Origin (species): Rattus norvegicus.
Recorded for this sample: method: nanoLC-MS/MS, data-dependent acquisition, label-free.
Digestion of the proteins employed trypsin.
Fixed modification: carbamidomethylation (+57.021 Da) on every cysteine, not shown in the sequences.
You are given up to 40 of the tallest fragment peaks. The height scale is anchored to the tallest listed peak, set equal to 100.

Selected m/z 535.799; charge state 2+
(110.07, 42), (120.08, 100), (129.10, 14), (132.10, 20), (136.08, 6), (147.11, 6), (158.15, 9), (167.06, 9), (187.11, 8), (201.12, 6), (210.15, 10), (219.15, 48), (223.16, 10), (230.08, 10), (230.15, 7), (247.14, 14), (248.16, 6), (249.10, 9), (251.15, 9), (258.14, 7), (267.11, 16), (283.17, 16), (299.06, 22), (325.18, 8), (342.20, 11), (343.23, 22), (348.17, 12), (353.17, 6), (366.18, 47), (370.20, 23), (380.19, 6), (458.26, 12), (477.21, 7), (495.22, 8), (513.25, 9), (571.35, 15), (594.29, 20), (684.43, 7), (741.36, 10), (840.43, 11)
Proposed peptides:
1. VFVEHIDVL (confidence 0.40)
Measured neutral mass: 1069.583 Da
Peaks accounted for: 110.07 [H immonium], 120.08 [F immonium], 132.10 [y1], 219.15 [a2], 247.14 [b2], 348.17 [internal-VEH-H2O], 366.18 [internal-VEH], 380.19 [internal-EHI], 495.22 [internal-EHID], 513.25 [internal-FVEH], 840.43 [b7]